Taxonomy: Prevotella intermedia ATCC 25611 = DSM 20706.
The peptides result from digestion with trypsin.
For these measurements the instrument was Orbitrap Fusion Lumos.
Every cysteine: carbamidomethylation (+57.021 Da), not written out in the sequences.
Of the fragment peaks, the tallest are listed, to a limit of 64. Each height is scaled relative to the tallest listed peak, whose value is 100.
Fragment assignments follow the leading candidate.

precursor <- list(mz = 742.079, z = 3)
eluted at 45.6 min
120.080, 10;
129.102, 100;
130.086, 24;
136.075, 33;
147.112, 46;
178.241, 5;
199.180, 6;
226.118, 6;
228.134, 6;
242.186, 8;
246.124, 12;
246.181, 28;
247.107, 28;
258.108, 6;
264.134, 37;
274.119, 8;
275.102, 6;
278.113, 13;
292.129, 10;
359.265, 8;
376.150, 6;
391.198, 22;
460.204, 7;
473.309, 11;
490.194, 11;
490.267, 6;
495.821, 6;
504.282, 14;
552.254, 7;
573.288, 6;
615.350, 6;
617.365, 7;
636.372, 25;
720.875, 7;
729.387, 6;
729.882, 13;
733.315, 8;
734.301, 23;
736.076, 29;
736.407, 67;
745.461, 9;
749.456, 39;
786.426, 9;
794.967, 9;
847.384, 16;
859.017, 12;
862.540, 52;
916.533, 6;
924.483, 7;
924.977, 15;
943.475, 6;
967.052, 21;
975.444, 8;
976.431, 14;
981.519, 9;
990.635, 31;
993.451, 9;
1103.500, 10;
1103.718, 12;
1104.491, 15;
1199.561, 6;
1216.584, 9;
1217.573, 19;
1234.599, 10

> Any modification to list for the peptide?
No modification to report.

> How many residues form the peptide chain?
18 amino acid residues.

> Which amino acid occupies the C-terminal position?
Lysine (K).

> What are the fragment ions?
{"147.11": "y1 +K", "246.18": "y2 +V", "359.27": "y3 +L", "473.31": "y4 +N", "636.37": "y5 +Y", "749.46": "y6 +I", "862.54": "y7 +I", "990.64": "y8 +K", "495.82": "y8^2", "1103.72": "y9 +I", "794.97": "y13^2", "859.02": "y14^2 +K", "916.53": "y15^2 +D", "967.05": "y16^2 +T", "292.13": "b2 +QY", "993.45": "b8", "1234.60": "b10 +QI", "129.10": "y1-H2O", "130.09": "y1-NH3", "274.12": "b2-H2O", "275.10": "b2-NH3", "376.15": "b3-NH3", "490.19": "b4-H2O", "733.32": "b6-H2O", "734.30": "b6-NH3", "847.38": "b7-NH3", "975.44": "b8-H2O", "976.43": "b8-NH3", "1103.50": "b9-H2O", "1104.49": "b9-NH3", "552.25": "b9-H2O^2", "1216.58": "b10-H2O", "1217.57": "b10-NH3", "729.39": "b12-H2O^2", "729.88": "b12-NH3^2", "786.43": "b13-NH3^2", "924.48": "b15-H2O^2", "924.98": "b15-NH3^2", "981.52": "b16-NH3^2", "264.13": "a2", "736.08": "precursor-H2O^3", "736.41": "precursor-NH3^3", "228.13": "internal-NL", "242.19": "internal-IK", "258.11": "internal-EQ", "278.11": "internal-YN", "391.20": "internal-IYN", "460.20": "internal-TDKD", "490.27": "internal-YNLV", "504.28": "internal-IIYN", "136.08": "imm. Y"}

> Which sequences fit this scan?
{"QYTDKDIEQIKIIYNLVK": 0.99}

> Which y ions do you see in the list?
y1, y2, y3, y4, y5, y6, y7, y8, y9, y13, y14, y15 and y16.